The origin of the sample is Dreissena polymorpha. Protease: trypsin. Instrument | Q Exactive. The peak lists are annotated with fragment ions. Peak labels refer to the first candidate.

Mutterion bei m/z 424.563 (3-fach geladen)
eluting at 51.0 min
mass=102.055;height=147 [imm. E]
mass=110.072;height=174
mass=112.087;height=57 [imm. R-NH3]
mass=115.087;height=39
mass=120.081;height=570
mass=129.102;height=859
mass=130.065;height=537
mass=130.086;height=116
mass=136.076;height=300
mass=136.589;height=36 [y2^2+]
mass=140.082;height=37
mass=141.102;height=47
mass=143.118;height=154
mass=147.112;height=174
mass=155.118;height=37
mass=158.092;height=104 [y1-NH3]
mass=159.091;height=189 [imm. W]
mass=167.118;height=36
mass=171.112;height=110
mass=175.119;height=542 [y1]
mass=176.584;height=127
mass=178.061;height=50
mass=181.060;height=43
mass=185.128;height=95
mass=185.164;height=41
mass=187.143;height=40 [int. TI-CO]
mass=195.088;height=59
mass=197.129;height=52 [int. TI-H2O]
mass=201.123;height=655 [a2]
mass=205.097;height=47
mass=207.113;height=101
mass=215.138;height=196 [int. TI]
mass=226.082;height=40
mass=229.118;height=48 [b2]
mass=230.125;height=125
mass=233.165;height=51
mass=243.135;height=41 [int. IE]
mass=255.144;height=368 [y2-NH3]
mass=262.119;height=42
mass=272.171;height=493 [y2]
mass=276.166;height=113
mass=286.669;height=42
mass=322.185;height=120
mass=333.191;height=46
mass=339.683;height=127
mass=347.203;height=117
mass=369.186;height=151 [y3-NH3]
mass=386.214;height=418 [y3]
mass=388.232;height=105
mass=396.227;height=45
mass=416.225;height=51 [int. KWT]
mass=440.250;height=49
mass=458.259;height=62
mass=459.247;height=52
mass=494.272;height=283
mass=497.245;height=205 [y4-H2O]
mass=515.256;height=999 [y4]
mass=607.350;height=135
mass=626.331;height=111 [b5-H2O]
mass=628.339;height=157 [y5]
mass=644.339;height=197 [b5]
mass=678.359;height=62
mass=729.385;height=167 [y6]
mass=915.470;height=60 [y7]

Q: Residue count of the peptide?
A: 10 residues.

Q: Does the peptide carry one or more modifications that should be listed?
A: No, nothing to report.

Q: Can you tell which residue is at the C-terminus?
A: Arginine (R)

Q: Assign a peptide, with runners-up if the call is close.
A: DIKWTIENPR
Chance of being right: 0.99

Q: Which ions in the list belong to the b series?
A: b2 and b5.

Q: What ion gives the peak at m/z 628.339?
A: The peak at m/z 628.339 comes from y5, that is, the last 5 residues (IENPR), charge 1+.

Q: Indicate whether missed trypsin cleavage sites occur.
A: No cut occurred after K3, so the count is 1.